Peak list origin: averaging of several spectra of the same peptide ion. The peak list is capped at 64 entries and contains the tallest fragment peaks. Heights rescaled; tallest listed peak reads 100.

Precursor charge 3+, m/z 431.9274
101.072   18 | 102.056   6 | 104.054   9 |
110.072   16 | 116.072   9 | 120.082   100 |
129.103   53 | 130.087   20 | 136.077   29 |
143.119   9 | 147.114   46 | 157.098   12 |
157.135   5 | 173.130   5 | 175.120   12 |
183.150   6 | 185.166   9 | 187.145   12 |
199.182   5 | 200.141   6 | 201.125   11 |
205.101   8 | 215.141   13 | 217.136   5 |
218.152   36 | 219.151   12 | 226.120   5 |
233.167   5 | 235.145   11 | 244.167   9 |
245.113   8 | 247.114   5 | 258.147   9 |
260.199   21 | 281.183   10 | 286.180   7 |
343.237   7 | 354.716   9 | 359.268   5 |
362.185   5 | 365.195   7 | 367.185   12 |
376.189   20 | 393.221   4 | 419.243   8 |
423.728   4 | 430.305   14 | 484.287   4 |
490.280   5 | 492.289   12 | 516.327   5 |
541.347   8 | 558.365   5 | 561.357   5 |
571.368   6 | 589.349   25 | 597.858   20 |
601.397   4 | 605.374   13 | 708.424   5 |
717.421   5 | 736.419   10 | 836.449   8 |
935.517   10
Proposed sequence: VYRVAFQAVIK
Conf.: 0.99
Alternatives: -
Chemical formula: C62H100N16O14
Calculated monoisotopic mass: 1292.7605 Da
Explained intensity: 52%
Bonds covered: 9 of 10
Source protein: Large ribosomal subunit protein bL20 (rplT, P0A7L3)
Protein's organism: Escherichia coli
Residues the ladder does not order: V4-A5
Matched peaks: 147.114 y1; 260.199 y2; 359.268 y3; 430.305 y4; 558.365 y5; 516.327 y9 2+; 597.858 y10 2+; 419.243 b3; 589.349 b5; 736.419 b6; 935.517 b8; 129.103 y1-H2O; 130.087 y1-NH3; 235.145 a2; 561.357 a5; 708.424 a6; 490.280 internal YRVA; 101.072 imm Q; 120.082 imm F; 136.077 imm Y

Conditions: Organism(s): Escherichia coli. Which fragmentation method? HCD.